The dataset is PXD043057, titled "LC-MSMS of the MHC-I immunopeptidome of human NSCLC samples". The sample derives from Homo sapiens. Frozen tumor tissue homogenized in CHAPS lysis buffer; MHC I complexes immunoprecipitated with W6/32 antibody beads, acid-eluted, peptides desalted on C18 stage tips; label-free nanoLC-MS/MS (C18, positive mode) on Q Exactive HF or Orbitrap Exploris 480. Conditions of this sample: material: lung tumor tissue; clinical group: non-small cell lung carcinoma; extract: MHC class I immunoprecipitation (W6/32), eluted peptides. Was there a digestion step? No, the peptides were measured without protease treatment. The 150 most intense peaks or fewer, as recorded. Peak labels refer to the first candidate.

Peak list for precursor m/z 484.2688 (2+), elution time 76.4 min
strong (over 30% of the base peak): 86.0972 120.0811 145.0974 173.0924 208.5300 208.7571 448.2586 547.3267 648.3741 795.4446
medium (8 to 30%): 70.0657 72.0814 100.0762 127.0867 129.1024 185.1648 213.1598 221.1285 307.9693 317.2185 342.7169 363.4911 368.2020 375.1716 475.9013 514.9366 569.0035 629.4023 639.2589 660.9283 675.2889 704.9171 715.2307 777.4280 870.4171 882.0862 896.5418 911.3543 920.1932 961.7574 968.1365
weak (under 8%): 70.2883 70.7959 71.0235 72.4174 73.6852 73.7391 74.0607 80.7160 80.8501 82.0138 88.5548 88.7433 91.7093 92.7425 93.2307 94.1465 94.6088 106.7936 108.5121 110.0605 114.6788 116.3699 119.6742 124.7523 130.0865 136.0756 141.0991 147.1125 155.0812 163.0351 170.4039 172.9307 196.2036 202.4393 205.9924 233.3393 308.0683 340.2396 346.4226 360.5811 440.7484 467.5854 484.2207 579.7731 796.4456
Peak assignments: V immonium at 72.0814; T immonium at 74.0607; L/I immonium at 86.0972; F immonium at 120.0811; y1-H2O at 129.1024; y1-NH3 at 130.0865; a2 at 145.0974; y1 at 147.1125; b2-H2O at 155.0812; b2 at 173.0924; y3 at 317.2185; y4 at 448.2586; y5 at 547.3267; y6 at 648.3741; y7-H2O at 777.4280; y7 at 795.4446; y7 iso1 at 796.4456
Ranking:
- ATFTVMGLK (confidence 99%)
Modifications: none
Precursor error: +2.3 ppm
Share of listed intensity explained: 44%
Protein: Peroxisomal membrane protein PMP34 (SLC25A17, O43808)
Location: 294-302
Species: Homo sapiens
Measured neutral mass: 966.523 Da